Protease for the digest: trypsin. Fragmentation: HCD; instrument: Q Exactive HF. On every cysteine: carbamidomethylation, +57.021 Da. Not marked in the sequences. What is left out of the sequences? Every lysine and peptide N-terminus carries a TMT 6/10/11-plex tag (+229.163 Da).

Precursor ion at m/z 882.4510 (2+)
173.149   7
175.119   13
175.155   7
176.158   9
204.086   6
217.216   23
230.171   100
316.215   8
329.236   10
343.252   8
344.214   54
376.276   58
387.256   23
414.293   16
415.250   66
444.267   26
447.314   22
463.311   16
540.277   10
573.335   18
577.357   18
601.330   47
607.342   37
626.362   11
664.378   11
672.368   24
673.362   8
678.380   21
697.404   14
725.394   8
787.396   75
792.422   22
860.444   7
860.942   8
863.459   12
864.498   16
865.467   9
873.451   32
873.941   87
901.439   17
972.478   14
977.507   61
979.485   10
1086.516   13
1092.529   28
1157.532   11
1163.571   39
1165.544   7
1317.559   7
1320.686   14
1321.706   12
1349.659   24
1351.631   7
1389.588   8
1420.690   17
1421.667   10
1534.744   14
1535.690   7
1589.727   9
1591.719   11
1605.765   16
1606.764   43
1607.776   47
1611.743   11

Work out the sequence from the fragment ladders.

From precursor m/z 882.4510 and charge 2+, the neutral mass comes to 1762.887 Da.

y ladder (C-terminus first), start = water + proton (19.018):
y1 376.276: +357.258 = K(+229.16)
y2 447.314: +71.038 = A
y3 607.342: +160.028 = C(+57.02)
y4 678.380: +71.038 = A
y5 792.422: +114.042 = N
y6 863.459: +71.037 = A
y7 977.507: +114.048 = N
y8 1092.529: +115.022 = D
y9 1163.571: +71.042 = A
y10 1349.659: +186.088 = W
y11 1420.690: +71.031 = A
Last y -> MH+ (whole peptide): 343.20 = N with the terminal +229.16

b ladder, read from the N-terminal end, beginning with a proton (1.007):
b1 344.214: +343.207 = N with the terminal +229.16
b2 415.250: +71.036 = A
b3 601.330: +186.080 = W
b4 672.368: +71.038 = A
b5 787.396: +115.028 = D
b6 901.439: +114.043 = N
b7 972.478: +71.039 = A
b8 1086.516: +114.038 = N

The peptide NAWADNANACAK is the match, with a theoretical mass of 1762.883 Da.

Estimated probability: 0.99
Fragment annotation: 230.171 [tag ion] | 316.215 [a1+] | 344.214 [b1+] | 376.276 [y1+] | 387.256 [a2+] | 415.250 [b2+] | 447.314 [y2+] | 573.335 [a3+] | 601.330 [b3+] | 607.342 [y3+] | 672.368 [b4+] | 678.380 [y4+] | 787.396 [b5+] | 792.422 [y5+] | 863.459 [y6+] | 873.451 [parent-H2O++] | 873.941 [parent-NH3++] | 901.439 [b6+] | 972.478 [b7+] | 977.507 [y7+] | 1086.516 [b8+] | 1092.529 [y8+] | 1163.571 [y9+] | 1349.659 [y10+] | 1420.690 [y11+]